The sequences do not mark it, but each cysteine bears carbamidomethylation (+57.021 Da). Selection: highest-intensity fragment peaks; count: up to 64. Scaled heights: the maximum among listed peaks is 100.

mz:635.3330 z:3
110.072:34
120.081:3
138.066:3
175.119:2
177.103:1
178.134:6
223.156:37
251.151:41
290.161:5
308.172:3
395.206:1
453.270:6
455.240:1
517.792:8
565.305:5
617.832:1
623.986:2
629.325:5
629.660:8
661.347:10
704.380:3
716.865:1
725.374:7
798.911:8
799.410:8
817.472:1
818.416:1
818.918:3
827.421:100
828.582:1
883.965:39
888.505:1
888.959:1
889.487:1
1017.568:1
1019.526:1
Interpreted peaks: 175.119 [y1], 395.206 [y3], 565.305 [y5], 453.270 [y8++], 517.792 [y9++], 617.832 [y11++], 661.347 [y12++], 725.374 [y13++], 798.911 [y14++], 827.421 [y15++], 883.965 [y16++], 251.151 [b2], 308.172 [b3], 455.240 [b4], 704.380 [y6-NH3], 817.472 [y7-NH3], 888.505 [y8-NH3], 716.865 [y13-NH3++], 818.416 [y15-H2O++], 290.161 [b3-H2O], 223.156 [a2], 629.325 [prec-H2O+++], 629.660 [prec-NH3+++], 110.072 [imm. H], 120.081 [imm. F], 799.410 [y14++ iso1]
Peptide candidates:
#1 HLGFQSAEEALRGLYGR - firm, 99%
PTMs: none; Chemical formula: C84H130N26O25; Monoisotopic mass: 1902.9700 Da; Precursor error: +3.7 ppm; Share of listed intensity explained: 94%

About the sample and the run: The analysed material came from Homo sapiens. Protease for the digest: trypsin. For these spectra the fragmentation method was HCD.